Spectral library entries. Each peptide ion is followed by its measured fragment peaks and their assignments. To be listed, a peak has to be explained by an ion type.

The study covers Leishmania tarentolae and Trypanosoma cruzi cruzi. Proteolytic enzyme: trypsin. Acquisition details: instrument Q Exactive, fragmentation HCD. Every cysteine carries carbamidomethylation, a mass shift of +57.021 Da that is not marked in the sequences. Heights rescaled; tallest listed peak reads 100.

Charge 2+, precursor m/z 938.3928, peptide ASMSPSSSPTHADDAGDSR
131.082 2 a2
158.093 2 y1-NH3
159.077 6 b2
175.119 7 y1
185.092 4 internal SP
191.085 4 internal SM-CO
219.080 10 internal SM
262.151 100 y2
272.105 17 b3-H2O
288.101 2 internal SMS-H2O
290.117 7 b3
306.111 3 internal SMS
349.152 3 a4
359.136 7 b4-H2O
377.147 14 b4
434.199 4 y4
456.191 2 b5-H2O
505.238 33 y5
543.223 2 b6-H2O
620.264 15 y6
630.257 4 b7-H2O
648.264 2 b7
717.289 7 b8-H2O
735.295 14 b8
750.322 8 y15(2+)
793.848 2 y16(2+)
806.329 17 y8
929.384 4 precursor-H2O(2+)
933.411 2 b10
943.385 11 y9
1044.437 4 y10
1070.451 6 b11
1123.484 3 b12-H2O
1141.488 44 b12
1228.521 13 y12
1238.491 7 b13-H2O
1256.517 5 b13
1315.560 8 y13
1371.549 11 b14
1402.590 9 y14
1482.634 2 y15-NH3
1499.641 30 y15
1586.664 6 y16
1596.642 2 b17-H2O
1614.645 18 b17
Match probability: 0.99

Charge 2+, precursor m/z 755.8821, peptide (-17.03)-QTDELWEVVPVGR
159.092 16 imm W
175.119 19 y1
195.077 6 b2-H2O
232.140 9 y2
245.077 42 internal DE
310.102 7 b3-H2O
316.129 15 internal WE
328.113 8 b3
358.160 5 internal DEL
411.235 7 y4-NH3
428.261 100 y4
429.160 10 a4
457.157 55 b4
527.331 35 y5
570.240 35 b5
626.399 31 y6
885.358 10 b7
941.522 39 y8
Match probability: 0.99

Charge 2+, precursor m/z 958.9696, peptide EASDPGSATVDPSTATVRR
173.090 2 a2
175.116 11 y1
183.074 1 b2-H2O
224.101 1 internal PGS-H2O
242.114 3 internal PGS
270.106 2 b3-H2O
385.133 2 b4-H2O
403.141 2 b4
414.194 3 internal PGSAT
529.226 1 a6
539.206 2 b6-H2O
557.222 1 b6
602.369 1 y5
626.240 2 b7-H2O
644.253 4 b7
697.282 2 b8-H2O
715.287 8 b8
748.898 2 y15-H2O(2+)
749.388 3 y15-NH3(2+)
757.901 41 y15(2+)
798.329 2 b9-H2O
816.343 3 b9
869.494 5 y8-H2O
870.482 11 y8-NH3
887.507 100 y8
897.396 3 b10-H2O
915.404 3 b10
949.964 6 precursor-H2O(2+)
985.506 3 y9-NH3
1012.429 3 b11-H2O
1030.431 18 b11
1185.631 1 y11-NH3
1256.670 1 y12-NH3
Match probability: 0.99